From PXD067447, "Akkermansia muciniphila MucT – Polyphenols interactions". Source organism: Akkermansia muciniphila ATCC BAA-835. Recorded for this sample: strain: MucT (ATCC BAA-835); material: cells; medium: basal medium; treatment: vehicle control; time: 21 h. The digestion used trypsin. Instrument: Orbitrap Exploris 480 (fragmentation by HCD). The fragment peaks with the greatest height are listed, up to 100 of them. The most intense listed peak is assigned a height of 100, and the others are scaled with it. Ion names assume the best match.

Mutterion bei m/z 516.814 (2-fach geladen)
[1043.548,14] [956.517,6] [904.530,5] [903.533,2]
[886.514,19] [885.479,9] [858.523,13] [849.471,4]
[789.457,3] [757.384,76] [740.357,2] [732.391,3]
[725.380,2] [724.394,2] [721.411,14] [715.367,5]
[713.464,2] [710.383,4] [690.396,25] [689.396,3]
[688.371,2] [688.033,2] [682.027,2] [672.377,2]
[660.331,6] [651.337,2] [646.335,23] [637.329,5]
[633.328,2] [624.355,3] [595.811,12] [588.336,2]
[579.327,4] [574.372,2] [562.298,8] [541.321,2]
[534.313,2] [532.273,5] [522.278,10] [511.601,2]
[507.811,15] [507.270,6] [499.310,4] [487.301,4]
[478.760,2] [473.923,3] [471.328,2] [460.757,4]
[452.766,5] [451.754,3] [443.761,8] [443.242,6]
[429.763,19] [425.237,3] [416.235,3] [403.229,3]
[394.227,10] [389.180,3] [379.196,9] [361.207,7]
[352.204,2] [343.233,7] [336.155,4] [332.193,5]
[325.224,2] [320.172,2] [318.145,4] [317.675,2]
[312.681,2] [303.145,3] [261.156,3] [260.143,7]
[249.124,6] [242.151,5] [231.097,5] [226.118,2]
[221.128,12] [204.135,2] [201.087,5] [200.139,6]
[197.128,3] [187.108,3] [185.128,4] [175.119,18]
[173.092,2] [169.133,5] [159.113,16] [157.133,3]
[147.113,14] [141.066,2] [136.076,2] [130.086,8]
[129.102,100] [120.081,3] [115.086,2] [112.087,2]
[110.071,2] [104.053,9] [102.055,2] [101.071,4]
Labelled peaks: 102.055 E immonium, 112.087 R-NH3 immonium, 129.102 y1-H2O, 130.086 y1-NH3, 136.076 Y immonium, 147.113 y1, 303.145 b2-NH3, 320.172 b2, 325.224 y3-H2O, 343.233 y3, 394.227 b6²⁺, 443.761 b7²⁺, 471.328 y4, 507.811 precursor-H2O²⁺, 562.298 b4, 672.377 b5-H2O, 690.396 b5, 858.523 a7, 886.514 b7
Best match: YRLEKPVK (highly likely)
Modifications: none; Calculated monoisotopic mass: 1031.6128 Da; Backbone bonds with an ion: 5 of 7; From protein: Glycoside hydrolase family 57 (Amuc_1868, B2UN71); Location: 319-326; Organism: Akkermansia muciniphila